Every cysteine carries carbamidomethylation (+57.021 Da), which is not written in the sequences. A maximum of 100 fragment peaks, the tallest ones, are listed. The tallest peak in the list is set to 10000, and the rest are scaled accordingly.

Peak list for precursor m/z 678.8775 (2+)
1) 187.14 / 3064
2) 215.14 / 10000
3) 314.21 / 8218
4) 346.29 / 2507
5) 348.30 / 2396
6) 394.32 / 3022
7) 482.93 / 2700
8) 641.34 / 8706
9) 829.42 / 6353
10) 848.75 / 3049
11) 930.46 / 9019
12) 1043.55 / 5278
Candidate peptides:
1. TLVITSTPASPNR [90%]
Formula: C58H101N17O20
Monoisotopic mass: 1355.7409 Da
Protein: Guanine nucleotide exchange factor for Rab-3A (RAB3IL1, Q8TBN0)
Protein positions: 159-171
Protein's organism: Homo sapiens
Residues whose order the peaks leave open: T1-L2, S6-T7, P8-R13
Marked peaks: y6 = 641.34, y8 = 829.42, y9 = 930.46, y10 = 1043.55, b2 = 215.14, b3 = 314.21, a2 = 187.14

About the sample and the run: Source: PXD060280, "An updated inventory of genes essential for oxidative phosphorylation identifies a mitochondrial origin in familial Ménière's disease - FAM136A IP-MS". Material from Homo sapiens was analysed. Proteins were proteolysed with trypsin. Instrument = Orbitrap Exploris 480; fragmentation = HCD.